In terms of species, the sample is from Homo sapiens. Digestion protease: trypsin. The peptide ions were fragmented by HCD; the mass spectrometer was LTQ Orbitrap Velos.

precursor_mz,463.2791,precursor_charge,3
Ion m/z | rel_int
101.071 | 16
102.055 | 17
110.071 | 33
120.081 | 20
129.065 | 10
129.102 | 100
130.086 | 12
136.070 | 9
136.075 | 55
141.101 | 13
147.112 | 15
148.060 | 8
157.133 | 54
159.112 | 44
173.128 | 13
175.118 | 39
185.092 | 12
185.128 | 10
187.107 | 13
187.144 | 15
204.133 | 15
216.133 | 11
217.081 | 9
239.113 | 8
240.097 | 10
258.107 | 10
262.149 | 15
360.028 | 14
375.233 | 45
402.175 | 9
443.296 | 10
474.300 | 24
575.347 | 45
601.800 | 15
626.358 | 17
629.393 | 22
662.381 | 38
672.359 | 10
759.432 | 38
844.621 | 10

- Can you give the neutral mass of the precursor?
  The calculation (m/z − 1.00728) × 3 returns 1386.815 Da.

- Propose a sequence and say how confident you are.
  SKKVSVPSTVISR
Probability: 99%

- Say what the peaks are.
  [(575.35, "y5"), (375.23, "y3"), (175.12, "y1"), (662.38, "y6"), (759.43, "y7"), (474.30, "y4"), (629.39, "b6"), (262.15, "y2"), (216.13, "b2"), (443.30, "b4")]

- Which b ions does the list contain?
  b2, b4 and b6.

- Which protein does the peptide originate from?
  Ankyrin repeat domain-containing protein 17 (ANKRD17, O75179), residues 1727 to 1739.